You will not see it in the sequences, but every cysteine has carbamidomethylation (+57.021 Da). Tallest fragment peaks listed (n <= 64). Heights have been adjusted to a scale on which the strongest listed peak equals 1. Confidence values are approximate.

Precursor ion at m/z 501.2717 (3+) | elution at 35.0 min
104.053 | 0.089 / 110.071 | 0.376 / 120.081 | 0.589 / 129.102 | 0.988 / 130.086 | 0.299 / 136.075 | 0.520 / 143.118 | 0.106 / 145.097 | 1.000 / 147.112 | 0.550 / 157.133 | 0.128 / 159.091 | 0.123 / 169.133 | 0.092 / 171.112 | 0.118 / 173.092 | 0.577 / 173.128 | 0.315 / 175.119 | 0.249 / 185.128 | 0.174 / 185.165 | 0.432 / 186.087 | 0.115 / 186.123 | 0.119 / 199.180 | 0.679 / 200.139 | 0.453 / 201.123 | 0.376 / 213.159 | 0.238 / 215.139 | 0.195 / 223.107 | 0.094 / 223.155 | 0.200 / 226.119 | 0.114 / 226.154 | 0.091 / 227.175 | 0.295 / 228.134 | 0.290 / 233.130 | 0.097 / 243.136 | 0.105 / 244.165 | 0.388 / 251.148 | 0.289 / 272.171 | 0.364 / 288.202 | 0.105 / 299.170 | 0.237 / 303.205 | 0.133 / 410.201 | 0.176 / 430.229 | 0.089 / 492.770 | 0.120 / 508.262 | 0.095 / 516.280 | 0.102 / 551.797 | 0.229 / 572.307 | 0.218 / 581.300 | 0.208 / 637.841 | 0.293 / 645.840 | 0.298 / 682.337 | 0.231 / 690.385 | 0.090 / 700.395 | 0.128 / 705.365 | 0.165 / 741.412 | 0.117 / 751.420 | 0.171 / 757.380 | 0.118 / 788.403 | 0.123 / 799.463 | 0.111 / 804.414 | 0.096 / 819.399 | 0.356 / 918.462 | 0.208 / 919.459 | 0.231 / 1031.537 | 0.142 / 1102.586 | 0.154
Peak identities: 147.11: y1 +K, 303.21: y3 +GV, 682.34: y6 +YTD, 819.40: y7 +H, 410.20: y7^2+, 918.46: y8 +V, 1031.54: y9 +L, 516.28: y9^2+, 1102.59: y10 +A, 551.80: y10^2+, 173.09: b2 +TA, 129.10: y1-H2O, 130.09: y1-NH3, 145.10: a2, 299.17: int ANI, 110.07: imm. H, 136.08: imm. Y, 919.46: y8 M+1
Assignment: TANIALVHYTDGVK (secure, 99%)
Mods: none; Chemical formula: C67H108N18O21; Calculated mass: 1500.7936 Da; Bond coverage: 8 of 13; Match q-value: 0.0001; Residues whose order the peaks leave open: T1-A2, N3-I4, Y9-D11, G12-V13

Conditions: The peptides come from proteins digested with trypsin.